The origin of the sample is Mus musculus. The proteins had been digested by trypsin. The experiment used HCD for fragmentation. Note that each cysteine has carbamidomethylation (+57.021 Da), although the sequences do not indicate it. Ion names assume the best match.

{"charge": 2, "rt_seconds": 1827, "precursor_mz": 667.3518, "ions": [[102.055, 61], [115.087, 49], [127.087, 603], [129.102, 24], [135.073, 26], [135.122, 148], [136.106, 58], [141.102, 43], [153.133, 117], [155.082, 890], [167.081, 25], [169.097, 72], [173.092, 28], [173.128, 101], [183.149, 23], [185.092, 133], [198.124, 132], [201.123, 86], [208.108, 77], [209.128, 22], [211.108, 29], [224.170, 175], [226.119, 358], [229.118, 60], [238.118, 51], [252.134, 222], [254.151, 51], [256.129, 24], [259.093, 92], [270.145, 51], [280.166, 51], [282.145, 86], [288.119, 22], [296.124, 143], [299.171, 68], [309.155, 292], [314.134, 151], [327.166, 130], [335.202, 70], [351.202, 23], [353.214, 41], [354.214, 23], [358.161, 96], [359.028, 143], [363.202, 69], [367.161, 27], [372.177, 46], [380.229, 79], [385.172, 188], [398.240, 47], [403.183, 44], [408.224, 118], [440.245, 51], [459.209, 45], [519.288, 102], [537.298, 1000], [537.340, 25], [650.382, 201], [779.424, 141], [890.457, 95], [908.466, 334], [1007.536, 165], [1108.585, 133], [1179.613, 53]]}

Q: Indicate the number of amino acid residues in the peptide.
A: A total of 13 residues.

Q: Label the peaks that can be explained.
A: 153.13: y1 +K(+6) | 224.17: y2 +A | 353.21: y3 +E | 440.25: y4 +S | 537.30: y5 +P | 650.38: y6 +L | 779.42: y7 +E | 908.47: y8 +E | 1007.54: y9 +V | 1108.59: y10 +T | 1179.61: y11 +A | 155.08: b2 +GP | 226.12: b3 +A | 327.17: b4 +T | 135.12: y1-H2O | 136.11: y1-NH3 | 335.20: y3-H2O | 519.29: y5-H2O | 890.46: y8-H2O | 208.11: b3-H2O | 309.16: b4-H2O | 408.22: b5-H2O | 127.09: a2 | 198.12: a3 | 299.17: a4 | 141.10: PA-CO internal | 167.08: PS-H2O internal | 169.10: PA internal | 173.09: AT internal | 173.13: TV-CO internal | 185.09: PS internal | 201.12: TV internal | 211.11: VE-H2O internal | 229.12: VE internal | 252.13: PAT-H2O internal | 259.09: EE internal | 270.15: PAT internal | 288.12: SEA internal | 296.12: PSE-H2O internal | 314.13: PSE internal | 358.16: VEE internal | 372.18: EEL internal | 385.17: PSEA internal | 459.21: TVEE internal | 102.06: immonium E

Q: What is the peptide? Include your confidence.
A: GPATVEELPSEAK(+6)
Probability correct: 99%
Other possibilities: none

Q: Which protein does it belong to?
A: PDZ domain-containing protein GIPC2 (Gipc2, Q9Z2H7), residues 231 to 243.

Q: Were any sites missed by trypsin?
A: The peptide contains none.

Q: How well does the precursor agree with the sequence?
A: Error in ppm: +1.7 (calculated m/z 667.3507).